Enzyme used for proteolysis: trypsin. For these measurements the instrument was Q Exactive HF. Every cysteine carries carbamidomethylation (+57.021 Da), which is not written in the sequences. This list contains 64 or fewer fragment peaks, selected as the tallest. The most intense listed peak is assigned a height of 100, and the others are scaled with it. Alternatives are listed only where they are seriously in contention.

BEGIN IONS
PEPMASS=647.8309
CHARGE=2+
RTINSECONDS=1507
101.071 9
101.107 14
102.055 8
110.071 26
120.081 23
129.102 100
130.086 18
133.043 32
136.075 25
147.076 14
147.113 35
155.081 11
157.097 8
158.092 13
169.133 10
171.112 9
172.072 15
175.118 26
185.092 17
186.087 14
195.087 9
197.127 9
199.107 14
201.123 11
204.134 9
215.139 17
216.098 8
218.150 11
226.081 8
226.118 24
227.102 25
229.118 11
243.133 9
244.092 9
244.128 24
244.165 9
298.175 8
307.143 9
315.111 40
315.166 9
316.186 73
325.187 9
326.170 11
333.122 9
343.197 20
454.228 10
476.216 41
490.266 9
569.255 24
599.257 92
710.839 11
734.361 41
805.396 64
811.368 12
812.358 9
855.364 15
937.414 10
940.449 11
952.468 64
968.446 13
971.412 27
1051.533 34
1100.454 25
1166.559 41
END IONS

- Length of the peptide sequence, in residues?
  Residue count: 12.

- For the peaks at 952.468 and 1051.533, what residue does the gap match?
  The separation is 99.065, consistent with valine (V) at residue mass 99.068.

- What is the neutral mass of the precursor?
  That works out to 1293.647 Da: (m/z − 1.00728) × 2.

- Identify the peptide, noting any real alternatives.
  1. KDVFASGCAIAR | 99%

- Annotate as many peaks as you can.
  952.468 is y9; 805.396 is y8; 1166.559 is y11; 734.361 is y7; 1051.533 is y10; 133.043 is imm(C(cam)); 175.118 is y1; 227.102 is b2-NH3; 226.118 is b2-H2O; 244.128 is b2; 120.081 is imm(F); 343.197 is b3; 101.107 is a1; 158.092 is y1-NH3; 326.170 is b3-NH3; 490.266 is b4; 325.187 is b3-H2O; 216.098 is internal ASG

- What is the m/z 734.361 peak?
  Assignment for m/z 734.361: y7, i.e. the last 7 residues (SGCAIAR), charge 1+.

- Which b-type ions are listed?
  b2, b3 and b4.

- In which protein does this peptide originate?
  Probable aminopeptidase NPEPL1 (LOC116306163, A0A6P8IY42, Actinia tenebrosa), residues 115 to 126.